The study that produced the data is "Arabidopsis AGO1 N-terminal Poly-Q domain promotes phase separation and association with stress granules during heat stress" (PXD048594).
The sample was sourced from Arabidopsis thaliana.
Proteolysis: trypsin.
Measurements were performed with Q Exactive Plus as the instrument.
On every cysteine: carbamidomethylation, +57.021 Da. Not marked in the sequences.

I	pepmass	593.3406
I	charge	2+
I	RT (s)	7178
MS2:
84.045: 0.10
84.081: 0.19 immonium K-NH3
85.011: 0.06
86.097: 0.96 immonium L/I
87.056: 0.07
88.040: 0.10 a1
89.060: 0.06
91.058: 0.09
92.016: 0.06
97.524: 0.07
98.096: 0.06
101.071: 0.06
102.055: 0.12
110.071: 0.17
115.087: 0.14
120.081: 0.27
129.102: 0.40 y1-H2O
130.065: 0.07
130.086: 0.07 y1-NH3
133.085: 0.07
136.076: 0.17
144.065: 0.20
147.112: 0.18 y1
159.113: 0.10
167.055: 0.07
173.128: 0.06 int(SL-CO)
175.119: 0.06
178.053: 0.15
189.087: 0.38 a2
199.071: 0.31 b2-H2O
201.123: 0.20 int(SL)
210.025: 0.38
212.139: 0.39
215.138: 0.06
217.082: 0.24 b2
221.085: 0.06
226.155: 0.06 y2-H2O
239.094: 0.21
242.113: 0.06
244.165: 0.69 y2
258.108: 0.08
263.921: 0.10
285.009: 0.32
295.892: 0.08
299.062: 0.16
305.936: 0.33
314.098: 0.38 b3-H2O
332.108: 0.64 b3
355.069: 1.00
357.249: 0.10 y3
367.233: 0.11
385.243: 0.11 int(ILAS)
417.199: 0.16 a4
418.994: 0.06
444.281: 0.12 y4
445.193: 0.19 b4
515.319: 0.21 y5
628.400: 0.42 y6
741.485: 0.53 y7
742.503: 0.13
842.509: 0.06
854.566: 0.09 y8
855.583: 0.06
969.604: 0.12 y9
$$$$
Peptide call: DTDIILASLPK, probability 99%
Formula: C53H92N12O18
Theoretical neutral mass: 1184.6653 Da
Mass error: +1.2 ppm
Cleavages seen: 9 of 10